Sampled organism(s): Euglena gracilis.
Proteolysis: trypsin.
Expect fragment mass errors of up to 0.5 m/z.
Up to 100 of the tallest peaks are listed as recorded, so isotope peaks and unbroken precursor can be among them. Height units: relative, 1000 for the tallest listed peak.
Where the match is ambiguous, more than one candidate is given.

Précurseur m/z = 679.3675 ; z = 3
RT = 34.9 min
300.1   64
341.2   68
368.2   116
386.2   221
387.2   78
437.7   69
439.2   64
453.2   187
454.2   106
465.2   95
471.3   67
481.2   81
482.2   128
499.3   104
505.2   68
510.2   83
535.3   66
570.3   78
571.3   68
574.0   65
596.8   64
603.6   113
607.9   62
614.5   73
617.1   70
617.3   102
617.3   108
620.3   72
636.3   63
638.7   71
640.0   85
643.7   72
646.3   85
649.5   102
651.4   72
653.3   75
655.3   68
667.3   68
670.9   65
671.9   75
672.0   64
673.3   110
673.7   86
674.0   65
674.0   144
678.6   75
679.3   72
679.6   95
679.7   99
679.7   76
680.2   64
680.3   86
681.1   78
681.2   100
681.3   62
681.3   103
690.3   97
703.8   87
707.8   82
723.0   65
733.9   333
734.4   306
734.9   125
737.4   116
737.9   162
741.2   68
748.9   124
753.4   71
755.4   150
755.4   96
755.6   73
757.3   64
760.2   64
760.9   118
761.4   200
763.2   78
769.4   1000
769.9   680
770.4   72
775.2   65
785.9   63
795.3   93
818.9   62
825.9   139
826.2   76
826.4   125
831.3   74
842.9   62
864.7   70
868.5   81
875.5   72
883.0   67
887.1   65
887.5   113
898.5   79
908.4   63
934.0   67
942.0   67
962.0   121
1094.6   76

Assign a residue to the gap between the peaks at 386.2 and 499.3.
The gap comes to 113.1. The residue that fits is leucine or isoleucine (L/I), residue mass 113.1.

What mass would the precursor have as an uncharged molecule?
2035.081 Da [(m/z − 1.00728) × 3].

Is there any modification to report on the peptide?
Yes - oxidation on M19.

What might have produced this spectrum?
LGTNIASAQGPTGLGKYLM[Oxidation]K (99%)

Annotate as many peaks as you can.
755.4 = y6, 868.5 = y7, 690.3 = y13++, 769.4 = y15++, 825.9 = y16++, 883.0 = y17++, 962.0 = y19++, 386.2 = b4, 499.3 = b5, 737.4 = y6-H2O, 368.2 = b4-H2O, 481.2 = b5-H2O, 482.2 = b5-NH3, 733.9 = y14++ or b16++, 673.7 = parent-H2O+++, 387.2 = b4 isotope

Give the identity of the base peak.
m/z 769.4 is assigned as y15++, that is, the last 15 residues (ASAQGPTGLGKYLMK), charge 2+.

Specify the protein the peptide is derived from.
Photosystem II CP43 reaction center protein (psbC, P05700), residues 312 to 331.

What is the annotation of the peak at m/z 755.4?
Assignment for m/z 755.4: y6, i.e. the last 6 residues (GKYLMK), charge 1+.

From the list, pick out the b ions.
b4 and b5.